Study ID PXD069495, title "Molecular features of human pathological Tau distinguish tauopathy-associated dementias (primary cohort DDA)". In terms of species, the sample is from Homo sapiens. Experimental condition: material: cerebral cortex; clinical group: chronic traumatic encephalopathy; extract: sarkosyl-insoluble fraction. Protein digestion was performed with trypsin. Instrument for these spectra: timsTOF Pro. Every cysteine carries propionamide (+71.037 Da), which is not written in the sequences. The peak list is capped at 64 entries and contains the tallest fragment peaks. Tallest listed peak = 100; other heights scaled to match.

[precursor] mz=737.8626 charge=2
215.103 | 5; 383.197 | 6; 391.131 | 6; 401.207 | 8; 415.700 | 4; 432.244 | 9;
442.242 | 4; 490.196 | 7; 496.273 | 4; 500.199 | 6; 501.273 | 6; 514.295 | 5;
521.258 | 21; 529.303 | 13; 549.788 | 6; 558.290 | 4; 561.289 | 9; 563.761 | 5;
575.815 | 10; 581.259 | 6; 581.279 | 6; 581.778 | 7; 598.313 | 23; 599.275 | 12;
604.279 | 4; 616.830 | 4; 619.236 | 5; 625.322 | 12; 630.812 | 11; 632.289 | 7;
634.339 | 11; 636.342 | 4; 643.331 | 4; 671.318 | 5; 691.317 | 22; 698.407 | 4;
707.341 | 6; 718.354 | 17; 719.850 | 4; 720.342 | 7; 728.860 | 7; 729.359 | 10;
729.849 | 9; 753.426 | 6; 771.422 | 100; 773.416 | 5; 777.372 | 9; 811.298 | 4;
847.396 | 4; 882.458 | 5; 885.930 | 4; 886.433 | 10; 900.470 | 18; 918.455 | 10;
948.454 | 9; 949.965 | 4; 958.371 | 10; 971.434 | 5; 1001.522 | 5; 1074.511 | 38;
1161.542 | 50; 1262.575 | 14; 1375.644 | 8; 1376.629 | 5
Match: VDVSCEPLEGVEK
ID confidence: 99%
Alternative assignments: none close
Chemical formula: C62H103N15O24S
Theoretical neutral mass: 1473.7021 Da
Bond coverage: 8 of 12
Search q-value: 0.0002
Protein's organism: Homo sapiens
Residues whose order the peaks leave open: P7-L8, G10-K13
Interpreted peaks:
432.244 y4
561.289 y5
771.422 y7
900.470 y8
1074.511 y9
1161.542 y10
581.279 y10^2+
630.812 y11^2+
1375.644 y12
215.103 b2
401.207 b4
753.426 y7-H2O
882.458 y8-H2O
383.197 b4-H2O
728.860 precursor-H2O^2+
391.131 int. SCE
490.196 int. VSCE
496.273 int. PLEGV
625.322 int. PLEGVE
581.778 y10^2+ M+1
729.359 precursor-H2O^2+ M+1